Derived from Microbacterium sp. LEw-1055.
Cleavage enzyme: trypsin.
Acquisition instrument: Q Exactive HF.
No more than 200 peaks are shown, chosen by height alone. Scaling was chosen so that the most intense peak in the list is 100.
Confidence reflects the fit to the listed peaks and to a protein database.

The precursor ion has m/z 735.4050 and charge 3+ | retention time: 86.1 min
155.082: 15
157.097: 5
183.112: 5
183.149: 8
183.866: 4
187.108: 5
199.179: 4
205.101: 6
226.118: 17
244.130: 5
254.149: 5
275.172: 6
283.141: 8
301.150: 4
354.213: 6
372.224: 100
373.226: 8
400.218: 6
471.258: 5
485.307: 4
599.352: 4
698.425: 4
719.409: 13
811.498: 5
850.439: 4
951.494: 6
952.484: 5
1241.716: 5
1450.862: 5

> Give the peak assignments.
275.172 is y3, 372.224 is y4, 485.307 is y5, 719.409 is y7, 850.439 is y8, 951.494 is y9, 471.258 is b5, 599.352 is b6, 698.425 is b7, 811.498 is b8, 354.213 is y4-H2O, 183.112 is b2-NH3, 155.082 is internal-PG, 157.097 is internal-VG, 226.118 is internal-PGA, 244.130 is internal-DK, 301.150 is internal-GDK, 400.218 is internal-VGDK, 373.226 is y4 M+1

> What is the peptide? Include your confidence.
KAVGDKVILDDVTMSFLPGAK (confidence 0.99)

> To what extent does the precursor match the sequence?
Computed m/z 735.4047, giving +0.4 ppm error.

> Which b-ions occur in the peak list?
b5, b6, b7 and b8.

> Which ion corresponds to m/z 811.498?
Peak m/z 811.498 -> b8: the first 8 residues (KAVGDKVI), charge 1+.

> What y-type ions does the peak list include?
y3, y4, y5, y7, y8 and y9.